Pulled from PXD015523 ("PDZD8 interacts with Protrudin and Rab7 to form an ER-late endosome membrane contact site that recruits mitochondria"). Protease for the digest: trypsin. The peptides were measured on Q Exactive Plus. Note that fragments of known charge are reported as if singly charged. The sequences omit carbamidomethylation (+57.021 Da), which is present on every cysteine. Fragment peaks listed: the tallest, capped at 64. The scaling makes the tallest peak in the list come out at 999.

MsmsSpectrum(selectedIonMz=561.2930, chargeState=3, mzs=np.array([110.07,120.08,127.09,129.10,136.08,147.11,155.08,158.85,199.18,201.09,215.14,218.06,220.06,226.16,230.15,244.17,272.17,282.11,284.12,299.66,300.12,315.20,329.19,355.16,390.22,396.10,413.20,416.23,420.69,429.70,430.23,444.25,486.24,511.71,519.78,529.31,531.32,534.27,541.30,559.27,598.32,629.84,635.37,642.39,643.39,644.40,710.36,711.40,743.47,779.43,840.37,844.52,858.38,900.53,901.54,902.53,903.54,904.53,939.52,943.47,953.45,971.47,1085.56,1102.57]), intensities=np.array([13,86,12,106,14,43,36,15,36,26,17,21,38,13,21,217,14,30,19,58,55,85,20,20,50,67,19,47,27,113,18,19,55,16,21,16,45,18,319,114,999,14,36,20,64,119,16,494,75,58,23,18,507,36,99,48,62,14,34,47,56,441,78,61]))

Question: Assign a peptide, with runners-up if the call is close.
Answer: TKAEEPSDLIGPEAPK (confident, 99%)

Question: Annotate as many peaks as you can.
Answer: {"127.09": "internal GP-CO", "129.10": "y1-H2O", "147.11": "y1", "155.08": "internal GP", "201.09": "internal AE", "226.16": "y2-H2O", "230.15": "b2", "244.17": "y2", "282.11": "internal PSD-H2O", "284.12": "internal GPE", "299.66": "y6(2+)", "300.12": "internal PSD", "315.20": "y3", "355.16": "internal GPEA", "413.20": "b4-NH3", "420.69": "b8-H2O(2+)", "429.70": "b8(2+)", "430.23": "b4", "444.25": "y4", "486.24": "b9(2+)", "534.27": "b10-NH3(2+)", "541.30": "y5", "559.27": "b5", "598.32": "y6", "711.40": "y7", "840.37": "b8-H2O", "858.38": "b8", "939.52": "y9", "943.47": "a9", "971.47": "b9"}

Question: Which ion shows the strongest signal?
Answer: What appears at m/z 598.32 is y6, namely the last 6 residues (GPEAPK), charge 1+.

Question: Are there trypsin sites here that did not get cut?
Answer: The peptide has 1, after K2.

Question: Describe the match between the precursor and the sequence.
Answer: The error is +0.1 ppm relative to the theoretical m/z of 561.2930.